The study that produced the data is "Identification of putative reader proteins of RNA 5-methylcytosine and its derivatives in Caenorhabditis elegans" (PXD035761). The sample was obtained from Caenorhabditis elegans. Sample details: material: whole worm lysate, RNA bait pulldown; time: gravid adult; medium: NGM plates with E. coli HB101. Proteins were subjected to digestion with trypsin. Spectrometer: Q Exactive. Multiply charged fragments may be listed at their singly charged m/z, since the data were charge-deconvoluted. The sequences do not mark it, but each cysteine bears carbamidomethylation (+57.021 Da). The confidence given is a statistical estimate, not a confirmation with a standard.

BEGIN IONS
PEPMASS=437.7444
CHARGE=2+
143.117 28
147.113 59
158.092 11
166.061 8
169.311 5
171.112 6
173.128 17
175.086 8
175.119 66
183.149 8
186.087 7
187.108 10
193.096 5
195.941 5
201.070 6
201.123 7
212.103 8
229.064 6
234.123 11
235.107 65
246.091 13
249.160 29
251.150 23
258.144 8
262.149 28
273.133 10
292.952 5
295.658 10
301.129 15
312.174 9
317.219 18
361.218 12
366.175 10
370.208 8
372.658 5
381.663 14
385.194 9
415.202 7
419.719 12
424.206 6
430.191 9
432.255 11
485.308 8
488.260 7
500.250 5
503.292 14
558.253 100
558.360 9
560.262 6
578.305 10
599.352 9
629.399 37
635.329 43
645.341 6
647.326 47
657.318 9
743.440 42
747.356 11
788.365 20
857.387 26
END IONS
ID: MNAIQGLK
Probability correct: 0.95
Chemical formula: C37H67N11O11S
Precursor mass error: +0.0 ppm
Intensity explained: 18%
Bond coverage: 5 of 7
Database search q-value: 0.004
Protein: Pre-rRNA-processing protein Ipi1 N-terminal domain-containing protein (CELE_Y48A6C.4, Q9XWK5)
Organism: Caenorhabditis elegans
Residues whose order the peaks leave open: I4-Q5, G6-L7
Assignments: {"y1": 147.113, "b2-NH3": 229.064, "b2": 246.091, "y3": 317.219, "y5": 558.360, "y6": 629.399, "y7": 743.440}